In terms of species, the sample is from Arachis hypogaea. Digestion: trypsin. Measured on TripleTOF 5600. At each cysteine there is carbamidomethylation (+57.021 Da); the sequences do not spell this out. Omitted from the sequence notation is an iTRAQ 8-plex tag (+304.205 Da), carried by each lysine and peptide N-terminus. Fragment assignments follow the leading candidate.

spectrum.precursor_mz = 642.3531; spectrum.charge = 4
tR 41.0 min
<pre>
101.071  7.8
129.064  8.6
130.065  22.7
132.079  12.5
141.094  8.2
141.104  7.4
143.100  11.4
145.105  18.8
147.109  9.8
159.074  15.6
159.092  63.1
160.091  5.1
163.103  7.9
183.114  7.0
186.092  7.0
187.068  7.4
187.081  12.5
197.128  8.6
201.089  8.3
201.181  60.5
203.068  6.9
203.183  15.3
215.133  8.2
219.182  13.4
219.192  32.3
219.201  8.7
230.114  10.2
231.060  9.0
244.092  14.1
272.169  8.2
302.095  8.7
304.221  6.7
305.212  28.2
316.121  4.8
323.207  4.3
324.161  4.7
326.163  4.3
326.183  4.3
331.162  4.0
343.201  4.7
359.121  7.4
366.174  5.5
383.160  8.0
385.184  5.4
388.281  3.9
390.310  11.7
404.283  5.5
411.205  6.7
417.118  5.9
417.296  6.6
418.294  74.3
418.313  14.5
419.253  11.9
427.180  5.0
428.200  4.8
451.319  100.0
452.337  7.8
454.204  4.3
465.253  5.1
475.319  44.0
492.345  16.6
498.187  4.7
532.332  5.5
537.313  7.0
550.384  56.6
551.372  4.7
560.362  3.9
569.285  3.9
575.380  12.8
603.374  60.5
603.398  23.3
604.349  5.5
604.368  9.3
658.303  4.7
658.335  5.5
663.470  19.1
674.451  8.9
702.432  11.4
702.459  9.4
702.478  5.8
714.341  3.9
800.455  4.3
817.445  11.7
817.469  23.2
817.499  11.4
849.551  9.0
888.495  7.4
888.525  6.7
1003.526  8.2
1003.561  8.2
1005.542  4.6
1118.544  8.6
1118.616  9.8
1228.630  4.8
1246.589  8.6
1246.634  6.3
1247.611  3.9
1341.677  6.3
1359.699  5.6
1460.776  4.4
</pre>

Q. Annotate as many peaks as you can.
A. immonium Q at 101.071, int. GA at 129.064, int. TG at 159.074, immonium W at 159.092, int. TGA at 230.114, int. DD at 231.060, int. DQ at 244.092, int. DAD at 302.095, whole tag at 305.212, int. DDQ at 359.121, b1 at 418.294, y1 at 451.319, b2 at 475.319, y2 at 550.384, a3 at 575.380, b3 at 603.374, y8^2 at 604.349, y3 at 663.470, a4 at 674.451, b4 at 702.432, b5-NH3 at 800.455, b5 at 817.469, y4 at 849.551, b6 at 888.495, b7 at 1003.526, b8 at 1118.544, b9-H2O at 1228.630, b9 at 1246.634, b10-H2O at 1341.677, b10 at 1359.699, b11 at 1460.776

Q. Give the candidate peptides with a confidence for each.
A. LGQVDADDQLTGAEWLVK
Assignment confidence: very high
Close rivals: n/a

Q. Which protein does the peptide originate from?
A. Dipeptidyl peptidase (Ahy_A08g038010, A0A445BSD1), residues 635 to 652 (not unique: other genes encoding it, 1).